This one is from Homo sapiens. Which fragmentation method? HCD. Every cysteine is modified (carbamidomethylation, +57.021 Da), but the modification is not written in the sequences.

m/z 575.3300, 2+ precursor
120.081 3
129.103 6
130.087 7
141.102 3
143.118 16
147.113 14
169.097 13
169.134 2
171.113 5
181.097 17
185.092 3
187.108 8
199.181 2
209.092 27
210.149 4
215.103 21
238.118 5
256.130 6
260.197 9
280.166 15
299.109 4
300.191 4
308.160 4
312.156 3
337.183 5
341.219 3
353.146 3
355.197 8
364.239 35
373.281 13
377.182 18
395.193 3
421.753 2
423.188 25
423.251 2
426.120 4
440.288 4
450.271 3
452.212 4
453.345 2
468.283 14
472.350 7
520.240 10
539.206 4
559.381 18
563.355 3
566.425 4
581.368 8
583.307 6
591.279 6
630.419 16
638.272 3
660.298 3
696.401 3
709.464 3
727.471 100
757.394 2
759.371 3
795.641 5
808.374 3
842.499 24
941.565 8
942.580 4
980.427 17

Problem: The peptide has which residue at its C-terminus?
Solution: Residue: lysine (K).

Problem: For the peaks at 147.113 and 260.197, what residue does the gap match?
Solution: The spacing of 113.084 matches leucine or isoleucine (L/I), whose residue mass is 113.084.

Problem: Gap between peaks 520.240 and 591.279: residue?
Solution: Between the peaks lies a gap of 71.039, matching alanine (A), for which the residue mass is 71.037.

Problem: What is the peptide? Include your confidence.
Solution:
1) (pyro)-QPVDPASVLLK, probability 99%

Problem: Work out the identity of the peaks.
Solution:
727.471,y7+
364.239,y7++
209.092,b2+
423.188,b4+
842.499,y8+
215.103,int(VD)
559.381,y5+
181.097,a2+
630.419,y6+
280.166,a3+
147.113,y1+
468.283,int(PASVL)
169.097,int(PA)
373.281,y3+
520.240,b5+
260.197,y2+
187.108,int(SV)
355.197,int(PASV)
581.368,int(PASVLL)
941.565,y9+
130.087,y1-NH3+
472.350,y4+
129.103,y1-H2O+
256.130,int(PAS)
591.279,b6+
238.118,int(PAS-H2O)
308.160,b3+
300.191,int(SVL)
141.102,int(PA-CO)
395.193,a4+
660.298,b7-H2O+
312.156,int(PVD)
709.464,y7-H2O+
759.371,b8-H2O+
421.753,y8++

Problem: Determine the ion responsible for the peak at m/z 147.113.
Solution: m/z 147.113: y1+, the last residue (K), charge 1+.

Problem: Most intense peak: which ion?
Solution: The signal at m/z 727.471 is annotated y7+: the last 7 residues (PASVLLK), charge 1+.

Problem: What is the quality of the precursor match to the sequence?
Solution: Calculated m/z: 575.3293; error: +1.1 ppm.